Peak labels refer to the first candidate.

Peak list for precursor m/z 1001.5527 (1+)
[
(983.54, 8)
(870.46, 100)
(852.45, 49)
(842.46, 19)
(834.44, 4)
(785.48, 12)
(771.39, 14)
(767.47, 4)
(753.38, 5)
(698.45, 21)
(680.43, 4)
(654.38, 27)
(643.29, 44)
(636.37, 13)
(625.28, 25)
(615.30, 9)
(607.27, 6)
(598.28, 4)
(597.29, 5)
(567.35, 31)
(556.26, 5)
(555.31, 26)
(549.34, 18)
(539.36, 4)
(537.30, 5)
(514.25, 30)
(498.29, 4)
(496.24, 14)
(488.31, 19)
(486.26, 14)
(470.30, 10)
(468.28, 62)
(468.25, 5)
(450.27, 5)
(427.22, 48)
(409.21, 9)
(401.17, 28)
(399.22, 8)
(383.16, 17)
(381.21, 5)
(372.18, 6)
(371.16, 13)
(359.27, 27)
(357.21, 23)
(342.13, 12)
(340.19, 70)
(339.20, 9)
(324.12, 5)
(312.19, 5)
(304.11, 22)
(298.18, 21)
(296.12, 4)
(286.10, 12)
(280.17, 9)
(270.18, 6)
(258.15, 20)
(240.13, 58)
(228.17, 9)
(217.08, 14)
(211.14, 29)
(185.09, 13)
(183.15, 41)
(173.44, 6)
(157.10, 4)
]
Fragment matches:
m/z 359.27: y3+
m/z 488.31: y4+
m/z 698.45: y6+
m/z 785.48: y7+
m/z 217.08: b2+
m/z 304.11: b3+
m/z 401.17: b4+
m/z 514.25: b5+
m/z 643.29: b6+
m/z 771.39: b7+
m/z 870.46: b8+
m/z 470.30: y4-H2O+
m/z 680.43: y6-H2O+
m/z 767.47: y7-H2O+
m/z 383.16: b4-H2O+
m/z 496.24: b5-H2O+
m/z 625.28: b6-H2O+
m/z 753.38: b7-H2O+
m/z 852.45: b8-H2O+
m/z 486.26: a5+
m/z 615.30: a6+
m/z 842.46: a8+
m/z 983.54: parent-H2O+
m/z 280.17: SPI-H2O internal
m/z 298.18: SPI internal
m/z 339.20: EKV-H2O internal
m/z 340.19: PIE internal
m/z 357.21: EKV internal
m/z 427.22: ESPI internal
m/z 468.28: PIEK internal
m/z 567.35: PIEKV internal
Suggested sequence: SESPIEKVL [99%]
PTMs: none
Molecular formula: C44H76N10O16
Precursor error: +1.3 ppm
Intensity explained: 67%
Bonds covered: 7 of 8
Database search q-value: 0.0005
Source protein: Microtubule-associated protein 1B (MAP1B, P46821)
Residues: 1387-1395
Organism: Homo sapiens
Measured neutral mass: 1000.545 Da
Residues whose order the peaks leave open: S1-E2

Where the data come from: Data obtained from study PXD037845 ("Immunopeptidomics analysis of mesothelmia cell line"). The sample was taken from Homo sapiens. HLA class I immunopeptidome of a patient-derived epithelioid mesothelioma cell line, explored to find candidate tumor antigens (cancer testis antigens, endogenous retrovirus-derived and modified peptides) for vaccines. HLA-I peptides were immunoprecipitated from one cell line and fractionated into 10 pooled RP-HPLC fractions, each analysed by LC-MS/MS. No digest: the peptides were measured without adding a protease. MS/MS acquired on Orbitrap Fusion.